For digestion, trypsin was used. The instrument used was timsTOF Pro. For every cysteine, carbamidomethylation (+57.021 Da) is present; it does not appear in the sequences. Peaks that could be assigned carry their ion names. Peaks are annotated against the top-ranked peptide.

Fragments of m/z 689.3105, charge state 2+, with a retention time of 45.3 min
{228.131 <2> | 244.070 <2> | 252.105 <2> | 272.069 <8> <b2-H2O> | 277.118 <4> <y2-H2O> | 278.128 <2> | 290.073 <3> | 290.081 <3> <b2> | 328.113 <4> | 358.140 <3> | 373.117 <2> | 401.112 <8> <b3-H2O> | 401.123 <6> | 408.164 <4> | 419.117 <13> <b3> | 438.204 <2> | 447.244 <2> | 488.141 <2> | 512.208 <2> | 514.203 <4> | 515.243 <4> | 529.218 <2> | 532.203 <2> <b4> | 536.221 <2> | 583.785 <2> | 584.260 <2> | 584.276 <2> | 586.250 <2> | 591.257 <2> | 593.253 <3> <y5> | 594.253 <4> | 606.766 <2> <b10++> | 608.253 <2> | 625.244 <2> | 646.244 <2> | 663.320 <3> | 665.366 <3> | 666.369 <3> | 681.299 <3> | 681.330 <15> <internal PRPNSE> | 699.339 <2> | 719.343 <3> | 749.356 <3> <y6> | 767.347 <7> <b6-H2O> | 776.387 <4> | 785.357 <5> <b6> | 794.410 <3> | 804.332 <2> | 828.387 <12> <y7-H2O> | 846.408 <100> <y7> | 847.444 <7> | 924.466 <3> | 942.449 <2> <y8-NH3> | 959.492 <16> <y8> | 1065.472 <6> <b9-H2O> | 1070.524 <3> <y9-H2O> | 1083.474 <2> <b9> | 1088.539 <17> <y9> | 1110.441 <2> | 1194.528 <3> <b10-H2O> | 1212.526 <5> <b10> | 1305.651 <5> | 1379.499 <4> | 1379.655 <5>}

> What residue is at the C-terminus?
F = phenylalanine.

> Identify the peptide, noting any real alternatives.
ECELPRPNSEF
ID confidence: 99%
Lower-ranked matches: nothing close

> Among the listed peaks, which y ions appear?
y5, y6, y7, y8 and y9.

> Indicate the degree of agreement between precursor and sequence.
Theory gives m/z 689.3088; the error is then +2.5 ppm.

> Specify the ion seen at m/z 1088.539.
m/z: 1088.539 | Ion: y9 | Description: the last 9 residues (ELPRPNSEF), charge 1+

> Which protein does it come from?
Multiple inositol polyphosphate phosphatase 1 (MINPP1, A0A673ZKH6, Salmo trutta), residues 451 to 461.